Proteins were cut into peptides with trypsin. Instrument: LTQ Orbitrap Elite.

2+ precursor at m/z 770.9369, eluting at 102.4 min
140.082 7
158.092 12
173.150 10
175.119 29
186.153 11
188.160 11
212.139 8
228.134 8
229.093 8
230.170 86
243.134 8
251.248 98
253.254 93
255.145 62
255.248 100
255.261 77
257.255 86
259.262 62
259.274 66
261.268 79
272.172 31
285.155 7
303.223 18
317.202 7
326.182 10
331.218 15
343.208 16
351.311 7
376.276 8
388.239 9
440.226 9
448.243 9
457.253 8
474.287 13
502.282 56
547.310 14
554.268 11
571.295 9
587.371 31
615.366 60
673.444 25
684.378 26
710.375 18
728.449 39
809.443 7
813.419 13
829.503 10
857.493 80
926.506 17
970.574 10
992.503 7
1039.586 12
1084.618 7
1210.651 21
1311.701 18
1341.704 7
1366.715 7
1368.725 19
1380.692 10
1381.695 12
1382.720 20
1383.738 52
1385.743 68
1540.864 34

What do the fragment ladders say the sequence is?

With a charge of 2+, the precursor at m/z 770.9369 amounts to 1539.859 Da as a neutral molecule.

y ions: C-terminus first, starting mass water plus a proton (19.018):
y1 175.119: +156.101 = R
y2 272.172: +97.053 = P
y3 343.208: +71.036 = A
y4 457.253: +114.045 = N
y5 571.295: +114.042 = N
y6 684.378: +113.083 = L/I
y7 813.419: +129.041 = E
y8 926.506: +113.087 = L/I
y9 1039.586: +113.080 = L/I
y11 1210.651: +171.065 = perhaps G + N (order unknown)
Whole peptide (MH+) minus the last y ion: 330.22 = T with the terminal +229.16

b ladder (N-terminus first), start = proton (1.007):
b1 331.218: +330.211 = T with the terminal +229.16
b2 388.239: +57.021 = G
b3 502.282: +114.043 = N
b4 615.366: +113.084 = L/I
b5 728.449: +113.083 = L/I
b6 857.493: +129.044 = E
b7 970.574: +113.081 = L/I
b8 1084.618: +114.044 = N

Peptide: (tmt)-TGNILEINNAPR | calculated mass: 1539.857 Da. Note that the steps do not separate L from I.

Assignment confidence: firm, 99%
Peaks accounted for: 175.119 y1; 272.172 y2; 343.208 y3; 457.253 y4; 571.295 y5; 684.378 y6; 813.419 y7; 926.506 y8; 1039.586 y9; 1210.651 y11; 331.218 b1; 388.239 b2; 502.282 b3; 615.366 b4; 728.449 b5; 857.493 b6; 970.574 b7; 1084.618 b8; 158.092 y1-NH3; 255.145 y2-NH3; 326.182 y3-NH3; 440.226 y4-NH3; 554.268 y5-NH3; 303.223 a1; 474.287 a3; 587.371 a4; 829.503 a6; 1540.864 prec; 285.155 int(GNI); 230.170 tag ion